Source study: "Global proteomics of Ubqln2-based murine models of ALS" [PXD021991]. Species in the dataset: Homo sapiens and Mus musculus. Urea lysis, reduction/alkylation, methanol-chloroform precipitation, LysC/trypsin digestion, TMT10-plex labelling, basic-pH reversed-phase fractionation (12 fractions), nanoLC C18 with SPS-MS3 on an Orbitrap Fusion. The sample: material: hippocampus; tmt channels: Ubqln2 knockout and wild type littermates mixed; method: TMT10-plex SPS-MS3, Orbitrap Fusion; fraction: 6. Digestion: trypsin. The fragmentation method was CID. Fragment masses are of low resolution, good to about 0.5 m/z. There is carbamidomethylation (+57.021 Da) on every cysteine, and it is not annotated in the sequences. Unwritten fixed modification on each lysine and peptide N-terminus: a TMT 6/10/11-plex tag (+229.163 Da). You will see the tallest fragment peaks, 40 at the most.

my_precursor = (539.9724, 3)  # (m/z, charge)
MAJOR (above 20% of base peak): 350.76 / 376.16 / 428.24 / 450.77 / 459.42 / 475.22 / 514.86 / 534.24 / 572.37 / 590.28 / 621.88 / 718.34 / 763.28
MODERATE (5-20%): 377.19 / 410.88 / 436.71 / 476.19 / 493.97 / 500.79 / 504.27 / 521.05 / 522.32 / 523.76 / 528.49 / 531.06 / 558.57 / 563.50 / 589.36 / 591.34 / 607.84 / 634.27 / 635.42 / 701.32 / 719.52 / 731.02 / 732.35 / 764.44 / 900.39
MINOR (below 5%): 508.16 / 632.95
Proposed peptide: FSGIEHQDVK - confident, 99%
Monoisotopic mass: 1616.8928 Da
Precursor mass error: +1.6 ppm
From protein: RasGAP-activating-like protein 1 (Rasal1, Q9Z268)
Location: 451-460
Organism: Mus musculus
Order not fixed by the main ion series: F1-G3
Assignments: 534.24 precursor-18^3+ | 514.86 b7^2+ | 572.37 b8^2+ | 590.28 y3 | 450.77 b6^2+ | 376.16 y1 | 763.28 b5 | 475.22 y2 | 718.34 y4 | 428.24 y5^2+ | 621.88 b9^2+ | 764.44 b5 isotope | 900.39 b6 | 634.27 b4 | 719.52 y4 isotope | 591.34 y3 isotope | 701.32 y4-17 | 476.19 y2 isotope | 521.05 b3 | 635.42 b4 isotope